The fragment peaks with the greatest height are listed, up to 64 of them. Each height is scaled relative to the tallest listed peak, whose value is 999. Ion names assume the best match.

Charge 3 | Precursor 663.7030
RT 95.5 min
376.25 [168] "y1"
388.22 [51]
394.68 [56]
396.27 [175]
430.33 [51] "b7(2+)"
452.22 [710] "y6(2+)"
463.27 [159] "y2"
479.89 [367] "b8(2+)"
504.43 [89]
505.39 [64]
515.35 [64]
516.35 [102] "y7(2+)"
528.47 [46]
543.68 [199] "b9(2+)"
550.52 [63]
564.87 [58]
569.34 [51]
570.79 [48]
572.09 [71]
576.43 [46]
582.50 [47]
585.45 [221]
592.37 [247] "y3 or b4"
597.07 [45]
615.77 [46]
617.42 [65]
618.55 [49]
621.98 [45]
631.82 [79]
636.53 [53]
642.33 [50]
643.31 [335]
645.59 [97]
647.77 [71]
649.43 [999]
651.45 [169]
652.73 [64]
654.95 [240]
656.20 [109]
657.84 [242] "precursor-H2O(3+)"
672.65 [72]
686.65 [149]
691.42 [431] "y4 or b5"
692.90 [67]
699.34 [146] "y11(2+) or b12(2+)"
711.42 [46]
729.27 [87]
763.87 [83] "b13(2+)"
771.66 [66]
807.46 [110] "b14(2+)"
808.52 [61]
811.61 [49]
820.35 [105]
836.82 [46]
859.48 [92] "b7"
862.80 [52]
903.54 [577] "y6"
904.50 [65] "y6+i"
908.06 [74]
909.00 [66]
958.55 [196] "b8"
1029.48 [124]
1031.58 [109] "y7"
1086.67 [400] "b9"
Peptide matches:
#1 (tmt)-STSSVPAVQPDVESK(tmt), almost certain
Calculated mass: 1988.0832 Da
Intensity explained: 48%
Bond coverage: 5 of 14
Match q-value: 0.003
Protein match: Large ribosomal subunit protein uL18m (Mrpl18, Q9CQL5)
Protein positions: 25-39
Protein's organism: Mus musculus
Peptide ends: one end was not made by the enzyme
Stretches of unproven order: S1-A7, P10-E13

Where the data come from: The sample was prepared from Mus musculus. Recorded for this sample: strain: NIH3T3; material: cell lysate; extract: biotinylated 20(S)-hydroxycholesterol probe pulldown; method: TMT6plex labelling, real-time search. Proteins were digested with trypsin. The data were collected using CID fragmentation. Fragments were measured at unit resolution, so match them within 0.5 m/z.